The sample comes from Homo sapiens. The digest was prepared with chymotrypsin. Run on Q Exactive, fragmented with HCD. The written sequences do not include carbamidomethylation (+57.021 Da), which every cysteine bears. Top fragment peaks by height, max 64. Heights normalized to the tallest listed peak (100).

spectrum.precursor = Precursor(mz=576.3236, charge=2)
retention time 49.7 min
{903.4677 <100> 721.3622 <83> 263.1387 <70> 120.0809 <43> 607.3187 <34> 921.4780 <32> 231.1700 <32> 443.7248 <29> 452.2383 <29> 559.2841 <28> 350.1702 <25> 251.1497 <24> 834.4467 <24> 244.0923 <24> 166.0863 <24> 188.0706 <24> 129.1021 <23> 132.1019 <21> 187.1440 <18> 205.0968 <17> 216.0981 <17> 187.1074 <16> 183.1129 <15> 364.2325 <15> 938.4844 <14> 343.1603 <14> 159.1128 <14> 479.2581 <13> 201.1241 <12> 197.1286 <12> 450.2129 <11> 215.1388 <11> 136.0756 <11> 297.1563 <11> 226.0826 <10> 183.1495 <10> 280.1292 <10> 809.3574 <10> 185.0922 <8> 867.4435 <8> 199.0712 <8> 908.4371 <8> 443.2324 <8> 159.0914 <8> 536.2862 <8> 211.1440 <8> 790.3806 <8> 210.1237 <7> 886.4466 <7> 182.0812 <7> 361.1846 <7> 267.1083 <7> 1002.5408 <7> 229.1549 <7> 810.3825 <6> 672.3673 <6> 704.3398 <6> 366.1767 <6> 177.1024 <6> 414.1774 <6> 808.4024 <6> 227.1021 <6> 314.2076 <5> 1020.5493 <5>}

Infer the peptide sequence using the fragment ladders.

In neutral form, the 2+ precursor at m/z 576.3236 has a mass of 1150.633 Da.

From a start of one proton (1.007), the b ions read from the N-terminal end:
b2 251.1497: +250.1424 = a gap that may be H + L/I (this step gives no order)
b3 364.2325: +113.0828 = L/I
b4 479.2581: +115.0256 = D
b5 536.2862: +57.0281 = G
b6 607.3187: +71.0325 = A
b7 721.3622: +114.0435 = N
b8 834.4467: +113.0845 = L/I
b9 921.4780: +87.0313 = S
b10 1020.5493: +99.0713 = V
Final b -> MH+ less water: 113.08 = L/I

That gives [gap 250.1424]LDGANLSVL; these steps do not settle the rest. Any L could be I.

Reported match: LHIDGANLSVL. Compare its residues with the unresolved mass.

Gap 250.1424 -> LH (250.143)
Whole peptide: calculated 1150.635 Da, measured 1150.633.

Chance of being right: 0.99
Explained peaks: y1 at 132.1019 | y2 at 231.1700 | DGA internal at 244.0923 | b2 at 251.1497 | b7 2+ at 361.1846 | b3 at 364.2325 | HID internal at 366.1767 | b9-H2O 2+ at 452.2383 | b4 at 479.2581 | b5 at 536.2862 | b6 at 607.3187 | b7-NH3 at 704.3398 | b7 at 721.3622 | b8 at 834.4467 | b9-H2O at 903.4677 | b9 at 921.4780 | b10-H2O at 1002.5408 | b10 at 1020.5493